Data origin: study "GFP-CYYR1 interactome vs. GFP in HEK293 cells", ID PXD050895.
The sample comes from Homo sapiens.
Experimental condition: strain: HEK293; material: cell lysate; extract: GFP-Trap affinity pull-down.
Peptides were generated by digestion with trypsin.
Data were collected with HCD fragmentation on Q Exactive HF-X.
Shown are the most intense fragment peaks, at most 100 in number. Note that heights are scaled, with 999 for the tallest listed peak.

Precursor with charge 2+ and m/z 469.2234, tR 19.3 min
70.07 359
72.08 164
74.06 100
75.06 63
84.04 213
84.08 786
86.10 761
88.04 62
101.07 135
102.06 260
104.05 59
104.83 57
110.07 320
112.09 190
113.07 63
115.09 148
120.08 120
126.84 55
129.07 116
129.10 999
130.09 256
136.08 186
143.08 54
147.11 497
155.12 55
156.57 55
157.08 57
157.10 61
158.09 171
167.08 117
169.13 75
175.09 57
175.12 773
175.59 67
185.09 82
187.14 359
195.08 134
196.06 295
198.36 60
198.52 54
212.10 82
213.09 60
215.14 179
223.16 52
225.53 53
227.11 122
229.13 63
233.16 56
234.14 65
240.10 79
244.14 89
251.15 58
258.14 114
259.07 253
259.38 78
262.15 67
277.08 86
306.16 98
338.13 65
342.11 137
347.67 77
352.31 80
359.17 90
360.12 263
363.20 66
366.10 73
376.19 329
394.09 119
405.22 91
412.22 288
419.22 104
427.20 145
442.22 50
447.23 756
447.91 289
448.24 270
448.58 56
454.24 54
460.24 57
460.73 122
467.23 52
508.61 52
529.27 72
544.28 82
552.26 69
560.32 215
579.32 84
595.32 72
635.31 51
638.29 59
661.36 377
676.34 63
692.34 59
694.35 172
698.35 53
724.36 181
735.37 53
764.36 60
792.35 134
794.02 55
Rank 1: EM[Oxidation]TLASNR (confidence 98%)
Chemical formula: C36H64N12O15S
Calculated mass: 936.4335 Da
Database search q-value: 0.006
From protein: Vacuolar protein sorting-associated protein 37B (VPS37B, Q9H9H4)
Taxon: Homo sapiens
Identified fragments: 175.12 [y1], 86.10 [immonium L/I], 447.23 [y4], 661.36 [y6], 376.19 [y3], 360.12 [b3-H2O], 102.06 [a1], 259.07 [b2-H2O], 560.32 [y5], 84.04 [immonium E-H2O], 112.09 [immonium R-NH3], 158.09 [y1-NH3], 74.06 [immonium T], 359.17 [y3-NH3], 277.08 [b2], 213.09 [b2-CH4SO], 104.05 [immonium M]